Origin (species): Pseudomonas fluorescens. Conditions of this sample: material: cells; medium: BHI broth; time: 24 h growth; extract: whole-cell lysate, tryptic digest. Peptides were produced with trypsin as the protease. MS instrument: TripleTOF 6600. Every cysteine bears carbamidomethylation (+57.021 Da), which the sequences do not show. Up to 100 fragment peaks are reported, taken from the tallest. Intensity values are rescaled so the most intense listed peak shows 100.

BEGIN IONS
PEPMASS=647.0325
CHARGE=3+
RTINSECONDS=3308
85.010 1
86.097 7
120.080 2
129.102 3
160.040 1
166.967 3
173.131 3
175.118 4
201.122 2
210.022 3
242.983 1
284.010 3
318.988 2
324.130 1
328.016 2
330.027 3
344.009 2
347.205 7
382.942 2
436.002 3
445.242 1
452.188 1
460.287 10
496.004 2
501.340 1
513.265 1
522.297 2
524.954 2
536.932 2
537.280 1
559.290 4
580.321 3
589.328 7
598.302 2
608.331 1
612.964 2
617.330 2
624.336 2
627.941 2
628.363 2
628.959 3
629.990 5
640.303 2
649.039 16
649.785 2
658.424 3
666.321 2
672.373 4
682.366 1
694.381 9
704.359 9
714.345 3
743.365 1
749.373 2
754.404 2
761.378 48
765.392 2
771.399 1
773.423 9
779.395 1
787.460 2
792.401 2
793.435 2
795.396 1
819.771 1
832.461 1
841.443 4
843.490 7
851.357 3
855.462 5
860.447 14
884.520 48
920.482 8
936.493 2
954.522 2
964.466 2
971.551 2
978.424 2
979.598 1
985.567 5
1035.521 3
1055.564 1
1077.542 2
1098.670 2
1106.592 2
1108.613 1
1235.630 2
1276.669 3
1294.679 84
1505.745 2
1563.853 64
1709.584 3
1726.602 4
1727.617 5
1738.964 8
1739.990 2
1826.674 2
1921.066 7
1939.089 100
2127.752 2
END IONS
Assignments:
175.118 y1 +R
658.424 y5
787.460 y6 +E
884.520 y7 +P
985.567 y8 +T
1738.964 y15
201.122 b2 +VT
841.443 b8
954.522 b9 +L
1055.564 b10 +T
173.131 a2
1939.089 precursor
86.097 imm(L/I)
Likeliest peptide: VTPKGETQLTPEEKLLR
Match confidence: fairly confident, 90%
PTMs: none
Calculated monoisotopic mass: 1938.0786 Da
Share of listed intensity explained: 29%
Cleavages seen: 7 of 16
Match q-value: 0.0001
From protein: DNA-directed RNA polymerase subunit beta (rpoB, Q3K5Y1)
Position in protein: 892-908
Species: Pseudomonas fluorescens
Precursor neutral mass: 1938.076 Da
Looks chimeric with: ADHQGGLDGILAK (2+), giving b3 324.130, b4 452.188, y5 501.340, y9 843.490, b9 851.357, y10 971.551, y11 1108.613